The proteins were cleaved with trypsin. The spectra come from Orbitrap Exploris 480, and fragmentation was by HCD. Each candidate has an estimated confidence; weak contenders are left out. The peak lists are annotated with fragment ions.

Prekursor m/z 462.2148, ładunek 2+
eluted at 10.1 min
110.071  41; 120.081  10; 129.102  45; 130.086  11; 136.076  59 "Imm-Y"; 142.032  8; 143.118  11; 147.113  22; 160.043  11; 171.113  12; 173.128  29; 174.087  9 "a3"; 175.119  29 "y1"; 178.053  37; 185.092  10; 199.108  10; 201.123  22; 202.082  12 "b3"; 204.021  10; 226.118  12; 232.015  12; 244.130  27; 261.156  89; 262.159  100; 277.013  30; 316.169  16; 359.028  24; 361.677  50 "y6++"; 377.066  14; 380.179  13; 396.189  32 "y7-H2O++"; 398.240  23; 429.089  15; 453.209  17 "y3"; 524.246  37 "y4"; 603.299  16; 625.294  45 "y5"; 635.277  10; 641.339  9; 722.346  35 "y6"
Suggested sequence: GGSPTAYDR, 99%
Modifications: none
Molecular formula: C38H58N12O15
Monoisotopic mass: 922.4145 Da
Error: +0.6 ppm
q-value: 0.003
Source protein: ATP-dependent 6-phosphofructokinase (pfkA2, A0A2A2UEK1)
Location: 276-284
Organism: Streptomyces albidoflavus
Stretches of unproven order: G1-S3, Y7-D8